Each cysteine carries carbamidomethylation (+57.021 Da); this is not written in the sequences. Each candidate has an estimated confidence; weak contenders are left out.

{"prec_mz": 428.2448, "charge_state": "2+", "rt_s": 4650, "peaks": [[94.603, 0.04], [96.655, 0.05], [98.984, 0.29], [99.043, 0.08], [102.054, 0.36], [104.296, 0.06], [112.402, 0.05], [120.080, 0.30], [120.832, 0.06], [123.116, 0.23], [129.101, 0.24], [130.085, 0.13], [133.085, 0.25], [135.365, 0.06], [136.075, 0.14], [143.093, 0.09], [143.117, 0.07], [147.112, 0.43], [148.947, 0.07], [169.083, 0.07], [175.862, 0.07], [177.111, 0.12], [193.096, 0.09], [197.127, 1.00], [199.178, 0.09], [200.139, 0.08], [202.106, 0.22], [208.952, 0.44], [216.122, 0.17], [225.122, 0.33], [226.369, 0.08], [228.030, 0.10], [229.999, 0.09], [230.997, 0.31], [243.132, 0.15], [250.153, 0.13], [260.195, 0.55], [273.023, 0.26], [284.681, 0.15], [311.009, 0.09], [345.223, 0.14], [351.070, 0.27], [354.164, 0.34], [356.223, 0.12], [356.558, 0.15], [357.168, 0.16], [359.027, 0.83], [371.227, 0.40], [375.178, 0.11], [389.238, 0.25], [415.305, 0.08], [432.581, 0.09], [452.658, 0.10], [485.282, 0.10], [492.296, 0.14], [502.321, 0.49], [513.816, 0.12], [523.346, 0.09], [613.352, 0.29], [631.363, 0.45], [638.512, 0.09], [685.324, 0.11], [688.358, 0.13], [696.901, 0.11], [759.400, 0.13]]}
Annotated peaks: y1 at 147.11 | y2 at 260.20 | y3 at 389.24 | y4 at 502.32 | y5 at 631.36 | b2 at 225.12 | b3 at 354.16 | y1-H2O at 129.10 | y1-NH3 at 130.09 | y3-H2O at 371.23 | y5-H2O at 613.35 | a2 at 197.13 | Imm-E at 102.05
Ranked matches: {"[Gln->pyro-Glu]-QLELEIK": "low", "[Gln->pyro-Glu]-QLELELK": "low"}
Precursor neutral mass: 854.475 Da

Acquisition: The sample was obtained from Homo sapiens. Enzymatic digestion was performed using trypsin. Acquisition: HCD on Orbitrap Fusion Lumos.